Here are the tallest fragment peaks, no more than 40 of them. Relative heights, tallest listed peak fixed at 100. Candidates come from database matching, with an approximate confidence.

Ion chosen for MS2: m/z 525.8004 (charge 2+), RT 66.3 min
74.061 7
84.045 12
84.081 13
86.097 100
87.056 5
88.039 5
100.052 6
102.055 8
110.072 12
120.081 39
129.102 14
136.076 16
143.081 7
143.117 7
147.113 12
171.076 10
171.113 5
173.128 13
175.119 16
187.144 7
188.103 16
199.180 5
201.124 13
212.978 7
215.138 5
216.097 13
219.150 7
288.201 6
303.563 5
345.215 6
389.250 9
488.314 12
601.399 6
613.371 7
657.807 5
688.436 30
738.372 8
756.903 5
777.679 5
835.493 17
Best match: NTFSLVTIR
Reliability: confident, 99%
Lower-ranked matches: -
Molecular formula: C47H79N13O14
Mass error: -0.7 ppm
Share of listed intensity explained: 63%
Bonds covered: 7 of 8
Source protein: Solute carrier family 17 member 1 (SLC17A1, F1N6Z8)
Protein positions: 376-384
Protein's organism: Bos taurus
Precursor neutral mass: 1049.586 Da
Marked peaks:
86.097  immonium L/I
120.081  immonium F
688.436  y6
835.493  y7
188.103  a2
175.119  y1
173.128  int SL-CO
201.124  int SL
216.097  b2
488.314  y4
389.250  y3
187.144  int TI-CO
74.061  immonium T
601.399  y5
288.201  y2
87.056  a1
215.138  int TI

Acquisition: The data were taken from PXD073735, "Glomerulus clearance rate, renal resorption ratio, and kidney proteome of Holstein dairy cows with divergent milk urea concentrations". The biological source of the sample is Bos taurus. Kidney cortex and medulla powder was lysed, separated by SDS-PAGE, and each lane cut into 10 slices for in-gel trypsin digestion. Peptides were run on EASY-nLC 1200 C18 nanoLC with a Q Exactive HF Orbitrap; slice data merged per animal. Digest: trypsin. MS instrument: Q Exactive HF.